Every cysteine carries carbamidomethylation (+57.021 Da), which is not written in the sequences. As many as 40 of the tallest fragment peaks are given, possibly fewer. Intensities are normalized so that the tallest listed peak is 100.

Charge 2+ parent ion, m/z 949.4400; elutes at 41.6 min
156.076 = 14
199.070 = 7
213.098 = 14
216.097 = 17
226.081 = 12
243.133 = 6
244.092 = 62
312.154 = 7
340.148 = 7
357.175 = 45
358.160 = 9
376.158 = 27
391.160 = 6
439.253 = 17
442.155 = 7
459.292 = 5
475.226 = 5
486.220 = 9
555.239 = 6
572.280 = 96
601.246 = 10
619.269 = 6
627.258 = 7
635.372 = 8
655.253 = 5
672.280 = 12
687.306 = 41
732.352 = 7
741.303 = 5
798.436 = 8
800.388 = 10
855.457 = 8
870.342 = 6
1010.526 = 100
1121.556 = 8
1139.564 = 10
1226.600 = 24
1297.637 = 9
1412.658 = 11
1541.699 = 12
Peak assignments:
- y1, 156.076
- y2, 213.098
- y3, 376.158
- y4, 475.226
- y5, 572.280
- y6, 687.306
- y7, 800.388
- y9, 1010.526
- y10, 1139.564
- y11, 1226.600
- y12, 1297.637
- y13, 1412.658
- y14, 1541.699
- b2, 244.092
- b3, 357.175
- b4, 486.220
- b5, 601.246
- b6, 672.280
- y10-18, 1121.556
- b2-18, 226.081
- b3-17, 340.148
- b6-17, 655.253
- b7-18, 741.303
- b8-18, 870.342
- a2, 216.097
- internal-EI, 243.133
- internal-DPV, 312.154
- internal-IED, 358.160
- internal-PLID, 439.253
- internal-PLIDPV, 635.372
Top hit: NEIEDASEPLIDPVYGH
Match confidence: 0.99
Also possible: none
Calculated mass: 1896.8741 Da | Precursor mass error: -4.6 ppm | Matched intensity: 90% | Source protein: Ubiquitin carboxyl-terminal hydrolase MINDY-3 (MINDY3, Q9H8M7) | Residues: 199-215 | Neutral mass: 1896.865 Da | Order not fixed by the main ion series: N1-E2, P9-L10

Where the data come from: Sample species: Homo sapiens. Fragmentation = HCD.